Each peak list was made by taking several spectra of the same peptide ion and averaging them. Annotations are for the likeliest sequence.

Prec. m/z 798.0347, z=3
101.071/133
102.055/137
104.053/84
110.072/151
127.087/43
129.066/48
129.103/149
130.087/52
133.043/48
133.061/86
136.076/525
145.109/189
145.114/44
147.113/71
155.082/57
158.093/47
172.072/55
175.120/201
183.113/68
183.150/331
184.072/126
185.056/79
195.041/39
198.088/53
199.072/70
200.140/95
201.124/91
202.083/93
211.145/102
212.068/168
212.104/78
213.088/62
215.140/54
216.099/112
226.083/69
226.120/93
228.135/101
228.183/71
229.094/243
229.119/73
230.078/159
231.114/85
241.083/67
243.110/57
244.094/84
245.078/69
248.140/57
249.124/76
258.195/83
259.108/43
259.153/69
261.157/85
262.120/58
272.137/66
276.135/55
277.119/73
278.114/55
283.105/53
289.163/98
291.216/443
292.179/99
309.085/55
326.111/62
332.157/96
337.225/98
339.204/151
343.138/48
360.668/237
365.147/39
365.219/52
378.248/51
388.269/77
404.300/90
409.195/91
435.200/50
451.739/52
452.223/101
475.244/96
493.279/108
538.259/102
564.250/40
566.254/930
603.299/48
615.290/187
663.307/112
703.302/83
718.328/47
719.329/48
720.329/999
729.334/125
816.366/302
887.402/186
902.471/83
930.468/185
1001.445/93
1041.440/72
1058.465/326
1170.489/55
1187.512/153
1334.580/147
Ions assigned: {"y1": 175.120, "y2": 289.163, "y4": 615.290, "y5": 729.334, "y6": 816.366, "y7": 887.402, "y8": 1001.445, "y9": 1058.465, "y10": 1187.512, "b1": 292.179, "b3": 566.254, "b4": 663.307, "b5": 720.329, "b7": 930.468, "y1-NH3": 158.093, "y2-NH3": 272.137, "y3-NH3": 435.200, "y9-NH3": 1041.440, "y10-NH3": 1170.489, "b5-NH3": 703.302, "a3": 538.259, "a7": 902.471, "internal PG-CO": 127.087, "internal PG": 155.082, "internal GN": 172.072, "internal PI-CO": 183.150, "internal SN-H2O": 184.072, "internal SN": 202.083, "internal PI": 211.145, "internal NP": 212.104, "internal GNA": 243.110, "internal QF-CO": 248.140, "internal FE-CO": 249.124, "internal FE-H2O": 259.108, "internal QF": 276.135, "internal FE": 277.119, "internal NY": 278.114, "internal PIQ": 339.204, "internal SNY": 365.147, "internal PGPI": 365.219, "internal PGPIQ": 493.279, "Imm-Q": 101.071, "Imm-E": 102.055, "Imm-C(cam)": 133.043, "Imm-Y": 136.076, "whole tag": 145.109}
Rank 1: (+144.10)-FC(+57.02)NPGPIQFEGNASNYYNR (99%)
PTMs: an iTRAQ 4-plex tag on the N-terminus and carbamidomethylation on C2
Monoisotopic mass: 2391.0824 Da

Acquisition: This one is from Plasmodium falciparum. The peptide ions were fragmented by HCD.